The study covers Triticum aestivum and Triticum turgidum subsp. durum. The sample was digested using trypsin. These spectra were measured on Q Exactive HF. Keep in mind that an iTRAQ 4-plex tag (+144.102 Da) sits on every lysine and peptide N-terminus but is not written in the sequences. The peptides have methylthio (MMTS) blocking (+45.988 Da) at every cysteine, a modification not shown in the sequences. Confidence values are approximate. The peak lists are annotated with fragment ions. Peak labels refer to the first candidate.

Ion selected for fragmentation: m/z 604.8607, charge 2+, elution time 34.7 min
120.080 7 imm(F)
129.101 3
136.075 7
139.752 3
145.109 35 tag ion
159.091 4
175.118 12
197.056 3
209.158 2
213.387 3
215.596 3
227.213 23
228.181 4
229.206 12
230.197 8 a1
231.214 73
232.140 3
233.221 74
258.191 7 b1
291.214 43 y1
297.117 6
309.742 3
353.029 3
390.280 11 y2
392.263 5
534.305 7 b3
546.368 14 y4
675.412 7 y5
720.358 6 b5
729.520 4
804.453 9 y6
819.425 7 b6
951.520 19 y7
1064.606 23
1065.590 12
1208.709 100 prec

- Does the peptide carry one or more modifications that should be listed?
  None to report.

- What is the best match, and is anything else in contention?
  * LFEEGVVK, 99%

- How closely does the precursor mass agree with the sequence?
  A theoretical m/z of 604.8601 puts the error at +1.0 ppm.

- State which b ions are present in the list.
  b1, b3, b5 and b6.

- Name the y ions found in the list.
  y1, y2, y4, y5, y6 and y7.